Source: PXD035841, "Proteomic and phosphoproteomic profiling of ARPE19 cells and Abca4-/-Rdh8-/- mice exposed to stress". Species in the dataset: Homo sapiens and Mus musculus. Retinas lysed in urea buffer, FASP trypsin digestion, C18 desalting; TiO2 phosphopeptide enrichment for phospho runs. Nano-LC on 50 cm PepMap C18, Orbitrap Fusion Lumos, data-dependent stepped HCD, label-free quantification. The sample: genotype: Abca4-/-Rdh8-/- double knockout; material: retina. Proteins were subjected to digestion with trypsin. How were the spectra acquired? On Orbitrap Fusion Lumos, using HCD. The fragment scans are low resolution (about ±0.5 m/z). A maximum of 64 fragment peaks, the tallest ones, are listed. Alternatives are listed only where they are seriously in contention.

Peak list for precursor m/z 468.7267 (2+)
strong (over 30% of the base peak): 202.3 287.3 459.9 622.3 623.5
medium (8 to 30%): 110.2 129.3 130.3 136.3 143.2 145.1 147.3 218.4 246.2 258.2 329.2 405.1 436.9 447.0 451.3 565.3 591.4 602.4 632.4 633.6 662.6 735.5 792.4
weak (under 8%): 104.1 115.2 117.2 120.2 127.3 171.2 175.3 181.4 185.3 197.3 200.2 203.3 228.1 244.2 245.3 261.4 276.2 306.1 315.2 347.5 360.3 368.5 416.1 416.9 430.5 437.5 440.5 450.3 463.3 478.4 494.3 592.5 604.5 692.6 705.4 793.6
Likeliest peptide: SGGIGSMEAK (firm)
Modified residues: none
Chemical formula: C37H65N11O15S
Precursor error: +0.7 ppm
Share of listed intensity explained: 50%
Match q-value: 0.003
Source protein: Phosphoribosylformylglycinamidine synthase (Pfas, Q5SUR0)
Termini: one end was not made by the enzyme
Order not shown by the fragments: S1-G2
Peak assignments: 104.1 = imm M | 117.2 = a2 | 129.3 = y1-H2O | 145.1 = b2 | 147.3 = y1 | 200.2 = y2-H2O | 202.3 = b3 | 218.4 = y2 | 287.3 = a4 | 315.2 = b4 | 329.2 = y3-H2O | 347.5 = y3 | 459.9 = p-H2O++ | 478.4 = y4 | 565.3 = y5 | 622.3 = y6 | 623.5 = y6 isotope | 735.5 = y7 | 792.4 = y8